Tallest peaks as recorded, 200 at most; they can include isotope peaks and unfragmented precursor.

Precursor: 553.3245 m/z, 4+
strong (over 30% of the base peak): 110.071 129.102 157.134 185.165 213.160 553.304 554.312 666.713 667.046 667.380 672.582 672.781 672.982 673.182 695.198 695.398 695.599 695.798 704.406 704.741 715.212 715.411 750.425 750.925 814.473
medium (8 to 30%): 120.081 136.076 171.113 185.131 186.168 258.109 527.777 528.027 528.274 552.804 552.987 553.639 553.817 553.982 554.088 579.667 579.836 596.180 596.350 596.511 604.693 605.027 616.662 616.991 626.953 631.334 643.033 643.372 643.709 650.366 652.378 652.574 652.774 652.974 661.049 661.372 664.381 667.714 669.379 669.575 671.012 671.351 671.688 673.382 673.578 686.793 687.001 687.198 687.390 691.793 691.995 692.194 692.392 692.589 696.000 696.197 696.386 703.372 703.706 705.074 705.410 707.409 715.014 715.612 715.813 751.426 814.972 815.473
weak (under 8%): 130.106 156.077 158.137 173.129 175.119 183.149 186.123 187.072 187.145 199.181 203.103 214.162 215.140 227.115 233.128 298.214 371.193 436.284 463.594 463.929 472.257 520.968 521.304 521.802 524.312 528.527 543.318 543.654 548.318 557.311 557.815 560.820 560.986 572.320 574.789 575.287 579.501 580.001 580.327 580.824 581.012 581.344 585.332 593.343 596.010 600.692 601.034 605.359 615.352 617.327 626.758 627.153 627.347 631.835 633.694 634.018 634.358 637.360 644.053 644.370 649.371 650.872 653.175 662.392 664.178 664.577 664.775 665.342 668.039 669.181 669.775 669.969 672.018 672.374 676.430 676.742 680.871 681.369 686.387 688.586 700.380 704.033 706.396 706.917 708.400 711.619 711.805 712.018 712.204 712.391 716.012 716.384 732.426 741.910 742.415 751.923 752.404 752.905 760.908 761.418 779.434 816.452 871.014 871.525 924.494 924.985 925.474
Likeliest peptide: VLADALKSINNAEKRGKRQV [99%]
Modifications: none
Chemical formula: C94H168N32O29
Error: +1.5 ppm
Intensity explained: 30%
Bonds covered: 11 of 19
Protein's organism: Homo sapiens
Neutral mass: 2209.269 Da
Annotated peaks: a(2) at 185.165 | y(18)^3 isotope at 667.046 | y(18)^3 at 666.713 | y(18)^3 2nd isotope at 667.380 | y(13)^2 at 750.425 | y(19)^3 isotope at 704.741 | b(2) at 213.160 | y(13)^2 isotope at 750.925 | y(19)^3 at 704.406 | y(14)^2 at 814.473 | y(14)^2 isotope at 814.972 | y(18)^3 3rd isotope at 667.714 | y(19)^3 2nd isotope at 705.074 | y(17)^3 isotope at 643.372 | y(17)^3 at 643.033 | y(13)^2 2nd isotope at 751.426 | internal-ADA at 258.109 | y(17)^3 2nd isotope at 643.709 | y(14)^2 2nd isotope at 815.473 | y(19)^3 3rd isotope at 705.410 | y(16)^3 isotope at 605.027 | a(2) isotope at 186.168 | y(16)^3 at 604.693 | y(11)^2 at 650.366 | y(10)^2 at 593.343 | y(14)^3 at 543.318 | y(11)^2 isotope at 650.872 | y(15)^2 at 871.014 | y(7)^2 at 436.284 | y(16)^3 2nd isotope at 605.359 | b(16)^3 at 560.986 | y(15)^3 at 581.012 | y(13)^2 3rd isotope at 751.923 | y(15)^3 isotope at 581.344 | internal-LADA at 371.193 | y(13)-17^2 at 741.910 | y(14)^3 isotope at 543.654 | b(2) isotope at 214.162 | y(13)-17^2 isotope at 742.415

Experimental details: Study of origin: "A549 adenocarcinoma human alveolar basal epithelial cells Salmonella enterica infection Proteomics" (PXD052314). Organisms in this study: Escherichia coli and Homo sapiens. Experimental condition: strain: A549; material: cells. Protease treatment was omitted before the peptides were measured. The spectra come from Orbitrap Exploris 480, and fragmentation was by HCD.